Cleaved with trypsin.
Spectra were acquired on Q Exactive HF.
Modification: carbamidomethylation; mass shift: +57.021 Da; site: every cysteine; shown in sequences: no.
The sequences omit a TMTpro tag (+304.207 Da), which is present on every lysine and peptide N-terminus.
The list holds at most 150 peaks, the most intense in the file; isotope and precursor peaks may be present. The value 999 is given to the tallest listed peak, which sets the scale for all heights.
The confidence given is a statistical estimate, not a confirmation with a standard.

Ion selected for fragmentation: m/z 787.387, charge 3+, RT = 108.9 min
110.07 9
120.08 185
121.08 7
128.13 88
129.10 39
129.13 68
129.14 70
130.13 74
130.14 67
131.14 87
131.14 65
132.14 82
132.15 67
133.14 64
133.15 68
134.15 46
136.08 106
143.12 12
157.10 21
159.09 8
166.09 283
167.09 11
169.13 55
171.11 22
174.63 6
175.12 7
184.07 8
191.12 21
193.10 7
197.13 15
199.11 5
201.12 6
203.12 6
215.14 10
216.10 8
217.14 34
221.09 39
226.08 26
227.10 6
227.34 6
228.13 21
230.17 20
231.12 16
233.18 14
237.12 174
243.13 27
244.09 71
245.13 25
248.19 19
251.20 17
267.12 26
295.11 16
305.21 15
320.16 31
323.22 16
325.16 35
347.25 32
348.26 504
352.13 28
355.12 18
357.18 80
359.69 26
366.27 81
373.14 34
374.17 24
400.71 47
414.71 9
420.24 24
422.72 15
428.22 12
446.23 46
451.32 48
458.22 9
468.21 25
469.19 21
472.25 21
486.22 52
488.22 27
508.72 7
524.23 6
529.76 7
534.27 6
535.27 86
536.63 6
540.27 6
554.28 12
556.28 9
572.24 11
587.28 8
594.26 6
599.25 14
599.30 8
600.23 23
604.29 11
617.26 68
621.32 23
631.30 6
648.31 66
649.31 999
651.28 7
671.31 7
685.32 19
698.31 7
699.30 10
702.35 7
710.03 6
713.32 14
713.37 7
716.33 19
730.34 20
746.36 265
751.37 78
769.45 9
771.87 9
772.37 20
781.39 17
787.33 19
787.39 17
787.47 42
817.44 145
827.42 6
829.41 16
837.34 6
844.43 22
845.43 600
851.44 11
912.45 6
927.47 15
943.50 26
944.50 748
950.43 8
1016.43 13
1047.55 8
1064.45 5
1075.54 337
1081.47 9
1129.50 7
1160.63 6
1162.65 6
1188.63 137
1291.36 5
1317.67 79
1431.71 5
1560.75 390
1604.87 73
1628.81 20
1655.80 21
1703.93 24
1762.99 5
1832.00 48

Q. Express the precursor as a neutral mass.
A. Result 2359.139 Da; calc: (m/z − 1.00728) × 3.

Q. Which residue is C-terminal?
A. F (phenylalanine).

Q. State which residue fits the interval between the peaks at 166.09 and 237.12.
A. Difference 71.03, in line with alanine (A) (residue mass 71.04).

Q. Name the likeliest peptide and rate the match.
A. DDNPVVMLENELMYGVAF
Certainty: confident

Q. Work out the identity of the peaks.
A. 120.08 (imm(F)); 121.08 (imm(F) iso1); 128.13 (reporter ion); 129.10 (int(GV-CO)); 129.13 (reporter ion); 129.14 (reporter ion); 130.13 (reporter ion); 130.14 (reporter ion); 131.14 (reporter ion); 131.14 (reporter ion); 132.14 (reporter ion); 132.15 (reporter ion); 133.14 (reporter ion); 133.15 (reporter ion); 134.15 (reporter ion); 136.08 (imm(Y)); 143.12 (int(VA-CO)); 157.10 (int(GV)); 166.09 (y1); 167.09 (y1 iso1); 169.13 (int(PV-CO)); 171.11 (int(VA)); 193.10 (int(YG-CO)); 197.13 (int(PV)); 203.12 (int(VM-CO)); 215.14 (int(LE-CO)); 216.10 (int(EN-CO)); 217.14 (int(ML-CO)); 221.09 (int(YG)); 226.08 (int(EN-H2O)); 228.13 (int(GVA)); 231.12 (int(VM)); 237.12 (y2); 243.13 (int(LE)); 244.09 (int(EN)); 245.13 (int(ML)); 267.12 (int(MY-CO)); 295.11 (int(MY)); 305.21 (tag ion); 320.16 (int(YGV)); 352.13 (int(MYG)); 355.12 (int(ENE-H2O)); 357.18 (int(LEN)); 373.14 (int(ENE)); 420.24 (b1); 486.22 (int(LENE)); 488.22 (int(MLEN)); 535.27 (b2); 556.28 (y5); 621.32 (a3); 631.30 (b3-H2O); 649.31 (b3); 746.36 (b4); 781.39 (p-H2O 3+); 787.39 (p 3+); 817.44 (a5); 827.42 (b5-H2O); 845.43 (b5); 927.47 (b6-NH3); 944.50 (b6); 1047.55 (a7); 1075.54 (b7); 1160.63 (a8); 1188.63 (b8); 1317.67 (b9); 1431.71 (b10); 1560.75 (b11)

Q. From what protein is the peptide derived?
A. Pyruvate dehydrogenase E1 component subunit beta, mitochondrial (Pdhb, P49432), residues 193 to 210.

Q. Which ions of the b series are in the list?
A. b1, b2, b3, b4, b5, b6, b7, b8, b9, b10 and b11.

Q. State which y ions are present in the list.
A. y1, y2 and y5.